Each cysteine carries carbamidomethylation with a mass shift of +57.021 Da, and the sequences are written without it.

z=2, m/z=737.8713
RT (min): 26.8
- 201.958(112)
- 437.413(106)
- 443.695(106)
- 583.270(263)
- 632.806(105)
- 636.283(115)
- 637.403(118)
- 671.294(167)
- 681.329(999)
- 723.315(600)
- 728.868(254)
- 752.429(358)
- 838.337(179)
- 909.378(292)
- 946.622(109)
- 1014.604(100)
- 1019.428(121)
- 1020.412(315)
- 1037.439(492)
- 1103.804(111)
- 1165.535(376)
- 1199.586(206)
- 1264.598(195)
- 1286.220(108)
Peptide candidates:
1. IPVKQADSGSSEEK [99%]
PTMs: none
Elemental formula: C61H103N17O25
Bonds covered: 9 of 13
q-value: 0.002
Protein: Osteopontin (SPP1, P10451)
Residues: 17-30
Protein's organism: Homo sapiens
Observed mass: 1473.728 Da
Assigned peaks:
583.270  y11++
632.806  y12++
636.283  y6+
637.403  b6+
681.329  y13++
723.315  y7+
728.868  precursor-H2O++
752.429  b7+
838.337  y8+
909.378  y9+
1019.428  y10-H2O+
1020.412  y10-NH3+
1037.439  y10+
1165.535  y11+
1199.586  b12+
1264.598  y12+

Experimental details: The sample was prepared from Homo sapiens. Sample details: material: recombinant osteopontin in vitro digest; treatment: ADAMTS8 digestion. The protease here was trypsin. Peptides were fragmented with CID and the spectra were recorded on Orbitrap Fusion Lumos.